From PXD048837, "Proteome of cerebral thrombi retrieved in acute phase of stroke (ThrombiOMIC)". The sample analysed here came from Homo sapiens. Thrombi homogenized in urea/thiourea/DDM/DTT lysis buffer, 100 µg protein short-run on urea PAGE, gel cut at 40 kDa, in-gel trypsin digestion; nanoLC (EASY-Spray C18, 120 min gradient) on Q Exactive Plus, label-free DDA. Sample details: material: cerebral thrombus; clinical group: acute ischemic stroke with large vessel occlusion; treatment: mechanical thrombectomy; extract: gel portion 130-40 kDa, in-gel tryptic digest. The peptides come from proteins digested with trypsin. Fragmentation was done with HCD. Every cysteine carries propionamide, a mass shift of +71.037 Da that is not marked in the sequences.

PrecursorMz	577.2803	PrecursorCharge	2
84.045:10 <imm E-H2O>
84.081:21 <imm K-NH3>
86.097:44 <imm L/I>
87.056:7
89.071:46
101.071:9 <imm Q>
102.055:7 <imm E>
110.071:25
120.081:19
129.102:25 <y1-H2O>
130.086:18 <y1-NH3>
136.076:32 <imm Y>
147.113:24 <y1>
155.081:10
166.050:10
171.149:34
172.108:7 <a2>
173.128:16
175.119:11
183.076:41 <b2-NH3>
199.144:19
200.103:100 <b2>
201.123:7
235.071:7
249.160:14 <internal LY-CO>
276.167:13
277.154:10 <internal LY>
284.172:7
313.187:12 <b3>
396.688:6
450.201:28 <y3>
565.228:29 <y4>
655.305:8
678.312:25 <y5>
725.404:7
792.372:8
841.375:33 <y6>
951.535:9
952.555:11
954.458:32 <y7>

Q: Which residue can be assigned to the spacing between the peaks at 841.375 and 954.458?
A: Difference 113.083, in line with leucine or isoleucine (L/I) (residue mass 113.084).

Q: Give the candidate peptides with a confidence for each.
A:
  AQLYIDCEK, confident, 99%

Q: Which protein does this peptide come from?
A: Thrombospondin-1 (THBS1, P07996), residues 165 to 173.

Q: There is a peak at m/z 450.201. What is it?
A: You are looking at y3 at m/z 450.201, which corresponds to the last 3 residues (CEK), charge 1+.